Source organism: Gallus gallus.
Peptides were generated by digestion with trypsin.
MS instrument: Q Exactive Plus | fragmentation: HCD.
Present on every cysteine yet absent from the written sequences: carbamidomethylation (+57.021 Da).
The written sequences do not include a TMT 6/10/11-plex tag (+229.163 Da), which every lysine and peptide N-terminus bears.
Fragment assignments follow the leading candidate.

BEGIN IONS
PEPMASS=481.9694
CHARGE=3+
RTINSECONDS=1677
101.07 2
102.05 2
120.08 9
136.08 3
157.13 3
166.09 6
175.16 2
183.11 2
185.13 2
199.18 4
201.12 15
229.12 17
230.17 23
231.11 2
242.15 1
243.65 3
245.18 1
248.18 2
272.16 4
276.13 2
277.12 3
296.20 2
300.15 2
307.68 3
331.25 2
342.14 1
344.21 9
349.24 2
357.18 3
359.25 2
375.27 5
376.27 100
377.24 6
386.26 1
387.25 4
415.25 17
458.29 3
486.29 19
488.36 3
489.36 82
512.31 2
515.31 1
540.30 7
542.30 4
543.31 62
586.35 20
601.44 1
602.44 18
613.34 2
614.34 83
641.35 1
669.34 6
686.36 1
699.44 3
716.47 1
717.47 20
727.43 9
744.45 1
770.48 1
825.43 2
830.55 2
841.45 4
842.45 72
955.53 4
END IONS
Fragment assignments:
157.13	int(AL-CO)
185.13	int(AL)
201.12	int(LD-CO)
229.12	int(LD)
230.17	tag ion
242.15	int(GAL)
245.18	y2++
300.15	int(ALD)
344.21	b1
357.18	int(GALD)
359.25	y1-NH3
376.27	y1
387.25	a2
415.25	b2
458.29	a3
486.29	b3
489.36	y2
515.31	a4
543.31	b4
586.35	a5
602.44	y3
614.34	b5
717.47	y4
727.43	b6
825.43	b7-NH3
830.55	y5
842.45	b7
955.53	b8
Assignment: NAAGALDLLK
How sure: secure
Formula: C59[13C]8H116N14[15N]2O18
Theoretical neutral mass: 1442.8863 Da
Matched intensity: 85%
Backbone bonds with an ion: 9 of 9
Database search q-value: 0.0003
Neutral mass: 1442.886 Da